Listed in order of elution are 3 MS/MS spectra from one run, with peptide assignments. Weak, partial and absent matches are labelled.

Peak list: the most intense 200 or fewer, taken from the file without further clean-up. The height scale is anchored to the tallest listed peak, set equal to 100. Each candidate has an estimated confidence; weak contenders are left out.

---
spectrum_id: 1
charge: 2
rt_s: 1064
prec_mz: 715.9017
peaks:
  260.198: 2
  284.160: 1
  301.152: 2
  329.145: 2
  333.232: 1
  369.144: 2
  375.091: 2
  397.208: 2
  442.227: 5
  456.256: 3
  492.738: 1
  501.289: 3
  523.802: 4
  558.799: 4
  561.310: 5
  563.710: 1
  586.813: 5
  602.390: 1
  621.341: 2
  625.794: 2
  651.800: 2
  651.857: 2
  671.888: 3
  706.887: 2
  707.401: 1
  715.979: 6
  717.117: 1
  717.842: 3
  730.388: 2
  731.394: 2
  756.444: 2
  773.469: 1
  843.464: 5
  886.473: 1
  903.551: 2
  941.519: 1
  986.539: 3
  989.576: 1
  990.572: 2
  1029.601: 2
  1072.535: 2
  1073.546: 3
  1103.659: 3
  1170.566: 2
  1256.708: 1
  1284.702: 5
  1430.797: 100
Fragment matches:
260.198	y2 +IK
602.390	y5 +KDV
989.576	y9
329.145	b4
442.227	b5 +L
1072.535	b11
1284.702	b13 +VI
301.152	a4
706.887	prec-H2O^2+
707.401	prec-NH3^2+
1430.797	prec
Best candidate: ADAALSSGRKDVIK
Certainty: 0.90
Mods: none; Share of listed intensity explained: 59%; Measured neutral mass: 1429.789 Da

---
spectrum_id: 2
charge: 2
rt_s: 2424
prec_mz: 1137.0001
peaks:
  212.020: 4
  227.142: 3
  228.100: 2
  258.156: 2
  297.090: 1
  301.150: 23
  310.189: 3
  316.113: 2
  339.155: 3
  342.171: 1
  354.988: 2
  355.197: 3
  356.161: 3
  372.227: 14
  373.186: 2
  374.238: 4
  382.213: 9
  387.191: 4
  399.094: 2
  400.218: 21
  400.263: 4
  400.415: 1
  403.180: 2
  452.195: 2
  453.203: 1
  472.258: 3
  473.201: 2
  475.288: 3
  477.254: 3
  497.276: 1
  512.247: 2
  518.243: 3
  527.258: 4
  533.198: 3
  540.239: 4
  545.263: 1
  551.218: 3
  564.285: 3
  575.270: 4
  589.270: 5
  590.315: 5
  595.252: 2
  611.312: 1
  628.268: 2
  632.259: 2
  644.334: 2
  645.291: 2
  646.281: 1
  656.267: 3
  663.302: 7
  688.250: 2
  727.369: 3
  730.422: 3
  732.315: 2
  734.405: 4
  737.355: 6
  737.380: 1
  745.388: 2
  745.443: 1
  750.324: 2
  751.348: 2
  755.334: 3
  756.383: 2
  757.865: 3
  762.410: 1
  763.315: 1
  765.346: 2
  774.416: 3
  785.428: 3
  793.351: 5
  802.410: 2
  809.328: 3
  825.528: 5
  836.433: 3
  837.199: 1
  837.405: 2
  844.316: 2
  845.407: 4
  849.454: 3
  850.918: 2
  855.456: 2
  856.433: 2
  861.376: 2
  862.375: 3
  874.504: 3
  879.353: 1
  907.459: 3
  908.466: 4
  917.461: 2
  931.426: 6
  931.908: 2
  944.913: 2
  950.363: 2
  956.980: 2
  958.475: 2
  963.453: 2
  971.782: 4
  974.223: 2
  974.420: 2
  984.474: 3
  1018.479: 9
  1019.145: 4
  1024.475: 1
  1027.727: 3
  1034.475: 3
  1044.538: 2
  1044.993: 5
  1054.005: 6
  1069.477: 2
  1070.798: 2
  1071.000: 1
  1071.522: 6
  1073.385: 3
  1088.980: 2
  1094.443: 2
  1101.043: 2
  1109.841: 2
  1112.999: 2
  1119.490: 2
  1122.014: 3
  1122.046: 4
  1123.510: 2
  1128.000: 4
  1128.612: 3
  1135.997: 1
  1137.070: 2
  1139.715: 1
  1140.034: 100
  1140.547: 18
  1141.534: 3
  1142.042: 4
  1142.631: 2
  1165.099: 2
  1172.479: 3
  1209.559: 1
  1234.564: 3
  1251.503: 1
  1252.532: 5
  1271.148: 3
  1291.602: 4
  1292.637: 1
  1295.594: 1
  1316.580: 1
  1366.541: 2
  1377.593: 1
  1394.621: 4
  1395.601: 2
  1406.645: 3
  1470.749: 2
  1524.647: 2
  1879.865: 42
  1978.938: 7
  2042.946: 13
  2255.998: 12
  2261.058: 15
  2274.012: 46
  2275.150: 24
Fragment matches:
374.238	y3 +NLK
475.288	y4 +T
590.315	y5 +D
737.355	y6 +M(ox)
836.433	y7 +V
907.459	y8 +A
1394.621	y12
387.191	b4
663.302	b6 +EF
750.324	b7 +S
1251.503	b11
1366.541	b12 +D
1377.593	y12-NH3
645.291	b6-H2O
732.315	b7-H2O
861.376	b8-H2O
1128.000	prec-H2O^2+
908.466	y8 M+1
Best candidate: ADSIEFSEADWDAVM(ox)DTNLK
Certainty: 0.90
Mods: oxidation on M15; Share of listed intensity explained: 8%; Measured neutral mass: 2271.986 Da

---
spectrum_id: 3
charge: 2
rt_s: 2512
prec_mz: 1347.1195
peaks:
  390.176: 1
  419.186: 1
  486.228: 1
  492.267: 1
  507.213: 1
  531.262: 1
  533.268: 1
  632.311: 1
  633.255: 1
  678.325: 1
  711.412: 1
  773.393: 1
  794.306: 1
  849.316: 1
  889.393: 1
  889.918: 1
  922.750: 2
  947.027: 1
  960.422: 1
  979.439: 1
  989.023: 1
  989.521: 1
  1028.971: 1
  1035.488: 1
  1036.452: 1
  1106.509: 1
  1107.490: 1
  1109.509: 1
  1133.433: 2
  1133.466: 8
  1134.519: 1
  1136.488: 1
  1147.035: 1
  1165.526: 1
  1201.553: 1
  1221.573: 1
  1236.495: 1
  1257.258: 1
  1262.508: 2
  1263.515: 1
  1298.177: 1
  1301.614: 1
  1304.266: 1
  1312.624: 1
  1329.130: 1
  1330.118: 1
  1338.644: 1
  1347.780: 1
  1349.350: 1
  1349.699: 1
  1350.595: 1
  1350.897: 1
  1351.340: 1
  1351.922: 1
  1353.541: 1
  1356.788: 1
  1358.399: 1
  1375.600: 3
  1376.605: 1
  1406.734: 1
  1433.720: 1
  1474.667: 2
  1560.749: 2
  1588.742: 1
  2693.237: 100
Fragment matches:
1133.466	y11
1262.508	y12 +E
1375.600	y13 +L
1474.667	y14 +V
531.262	b5
678.325	b6 +F
1106.509	b12
1560.749	b16
889.393	b9-H2O
960.422	b10-H2O
1201.553	b13-H2O
2693.237	prec
1263.515	y12 M+1
1376.605	y13 M+1
Best candidate: GTC(cam)VLFGDGAGAIVLEPGEGEGTTDDR
Certainty: 0.60
Next best: other - 0.40
Measured neutral mass: 2692.224 Da

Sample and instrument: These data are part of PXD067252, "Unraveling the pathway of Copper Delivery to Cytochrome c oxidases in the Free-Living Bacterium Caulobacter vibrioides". The sample material stems from Caulobacter vibrioides NA1000. Recorded for this sample: strain: NA1000; material: whole cells. Enzyme: trypsin. For these measurements the instrument was timsTOF Pro.